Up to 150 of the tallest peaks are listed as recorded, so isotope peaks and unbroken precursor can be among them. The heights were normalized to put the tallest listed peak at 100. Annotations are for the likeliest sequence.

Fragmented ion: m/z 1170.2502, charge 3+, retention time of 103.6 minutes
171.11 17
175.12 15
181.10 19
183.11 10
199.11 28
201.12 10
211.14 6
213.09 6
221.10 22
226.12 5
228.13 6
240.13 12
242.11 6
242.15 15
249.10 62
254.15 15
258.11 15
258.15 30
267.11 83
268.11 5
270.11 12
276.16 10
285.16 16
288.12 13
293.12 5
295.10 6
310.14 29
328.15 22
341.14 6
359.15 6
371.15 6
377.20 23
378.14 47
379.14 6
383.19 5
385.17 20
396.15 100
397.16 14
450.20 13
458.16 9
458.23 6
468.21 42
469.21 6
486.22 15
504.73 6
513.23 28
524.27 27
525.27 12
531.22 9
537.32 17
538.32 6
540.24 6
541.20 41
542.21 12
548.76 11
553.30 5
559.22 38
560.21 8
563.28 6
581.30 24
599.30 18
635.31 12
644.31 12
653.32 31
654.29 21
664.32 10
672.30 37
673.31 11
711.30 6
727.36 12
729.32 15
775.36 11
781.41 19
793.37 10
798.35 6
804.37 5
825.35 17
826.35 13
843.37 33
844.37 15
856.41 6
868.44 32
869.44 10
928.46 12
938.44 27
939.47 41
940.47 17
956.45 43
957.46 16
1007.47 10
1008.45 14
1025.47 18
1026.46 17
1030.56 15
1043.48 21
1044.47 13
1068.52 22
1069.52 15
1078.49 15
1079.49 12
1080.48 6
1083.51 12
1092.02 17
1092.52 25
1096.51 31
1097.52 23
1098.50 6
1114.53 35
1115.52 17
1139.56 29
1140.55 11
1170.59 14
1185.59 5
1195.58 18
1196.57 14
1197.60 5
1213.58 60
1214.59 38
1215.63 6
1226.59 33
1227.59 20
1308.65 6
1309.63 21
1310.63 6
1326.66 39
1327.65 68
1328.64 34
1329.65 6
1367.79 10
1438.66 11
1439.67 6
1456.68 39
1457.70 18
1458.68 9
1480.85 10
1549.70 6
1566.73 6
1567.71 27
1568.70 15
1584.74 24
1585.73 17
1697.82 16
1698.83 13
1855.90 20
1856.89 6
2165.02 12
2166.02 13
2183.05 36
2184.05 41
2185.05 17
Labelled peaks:
171.11: int(LG)
181.10: int(PT-H2O)
183.11: int(LS-H2O)
199.11: int(PT)
201.12: int(LS)
211.14: int(LP)
228.13: int(NL)
242.15: int(LQ)
249.10: b2-H2O
258.11: int(QE)
258.15: y2-H2O
267.11: b2
268.11: b2 isotope
270.11: int(TEG-H2O)
276.16: y2
285.16: int(LGN)
288.12: int(TEG)
293.12: int(EY)
310.14: int(PTE-H2O)
328.15: int(PTE)
377.20: y3
378.14: b3-H2O
379.14: b3-H2O isotope
385.17: int(PTEG)
396.15: b3
397.16: b3 isotope
486.22: int(PTEGT)
513.23: b9-H2O^2
524.27: y4
531.22: a4
541.20: b4-H2O
542.21: b4-H2O isotope
548.76: b10-H2O^2
559.22: b4
599.30: int(PTEGTL)
635.31: y5-H2O
644.31: a5
653.32: y5
654.29: b5-H2O
664.32: y12^2
672.30: b5
711.30: b6-H2O
729.32: b6
781.41: y6
825.35: b7-H2O
826.35: b7-H2O isotope
843.37: b7
844.37: b7 isotope
868.44: y7
869.44: y7 isotope
928.46: y17^2
938.44: b8-H2O
939.47: y8
956.45: b8
957.46: b8 isotope
1025.47: b9-H2O
1043.48: b9
1068.52: y9
1069.52: y9 isotope
1083.51: y20-NH3^2
1092.02: y20^2
1092.52: y20^2 isotope
1096.51: b10-H2O
1097.52: b10-H2O isotope
1114.53: b10
1139.56: y10
1140.55: y10 isotope
1185.59: b22^2
1195.58: b11-H2O
1196.57: b11-NH3
1213.58: b11
1214.59: b11 isotope
1226.59: y11
1227.59: y11 isotope
1308.65: b12-H2O
1309.63: b12-NH3
1310.63: b12-NH3 isotope
1326.66: b12
1327.65: y12
1438.66: y13-H2O
1439.67: y13-H2O isotope
1456.68: y13
1457.70: y13 isotope
1567.71: y14-NH3
1568.70: y14-NH3 isotope
1584.74: y14
1585.73: y14 isotope
1697.82: y15
1698.83: y15 isotope
1855.90: y17
2165.02: b20-NH3
2166.02: b20-NH3 isotope
2183.05: y20
2184.05: y20 isotope
2185.05: y20 2nd isotope
Rank 1: EHEYLGNLSAVLPTEGTLQETSAEASKEFTEK
Estimated confidence: 0.99
Molecular formula: C152H238N38O57 | Mass error: +11.2 ppm | Bond coverage: 26 of 31 | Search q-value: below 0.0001 | Protein: Reticulon (RTN4, A0ABI7VS56) | Order taken from the database: E1-H2, P13-E15, G16-T17, E31-K32

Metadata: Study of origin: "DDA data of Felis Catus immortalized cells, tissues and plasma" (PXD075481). Organism of origin: Felis catus. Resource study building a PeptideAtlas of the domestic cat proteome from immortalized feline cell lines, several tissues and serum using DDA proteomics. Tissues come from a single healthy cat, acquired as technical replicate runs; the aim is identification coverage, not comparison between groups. For digestion, trypsin was used. Recorded with HCD fragmentation (instrument: Q Exactive HF).